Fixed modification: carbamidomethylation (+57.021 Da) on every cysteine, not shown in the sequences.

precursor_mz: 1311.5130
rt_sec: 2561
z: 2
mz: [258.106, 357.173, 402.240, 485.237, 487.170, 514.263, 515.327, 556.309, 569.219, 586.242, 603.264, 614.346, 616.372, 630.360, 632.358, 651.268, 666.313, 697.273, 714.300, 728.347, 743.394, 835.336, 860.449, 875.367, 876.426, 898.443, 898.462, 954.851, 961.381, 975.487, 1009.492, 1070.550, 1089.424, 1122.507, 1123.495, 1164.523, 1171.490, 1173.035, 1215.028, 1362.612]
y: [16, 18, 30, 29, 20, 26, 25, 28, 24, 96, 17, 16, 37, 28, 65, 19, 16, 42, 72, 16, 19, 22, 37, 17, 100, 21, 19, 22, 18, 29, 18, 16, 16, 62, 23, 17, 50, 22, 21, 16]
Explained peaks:
402.240  y3+
515.327  y4+
616.372  y5+
860.449  y7+
954.851  y15++
586.242  b5+
714.300  b6+
569.219  b5-NH3+
697.273  b6-NH3+
Possible sequences:
1. NLDNEQPDYDM[Oxidation]DS[Phospho]EDETLLNR 0.85
2. NLDNEQPDY[Phospho]DM[Oxidation]DSEDETLLNR 0.05
Too few site-determining ions to place the modification firmly.
Formula: C102H157N28O49PS
Error: +0.1 ppm
Protein: Enhancer of polycomb homolog 2 (EPC2, Q52LR7)
Protein positions: 107-127
Species: Homo sapiens
Observed mass: 2621.011 Da
Termini: one end was not made by the enzyme

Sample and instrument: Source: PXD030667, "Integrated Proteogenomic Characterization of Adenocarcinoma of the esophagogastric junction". The sample originates from Homo sapiens. Protein cleavage by trypsin. The mass spectrometer used for acquisition was autoflex.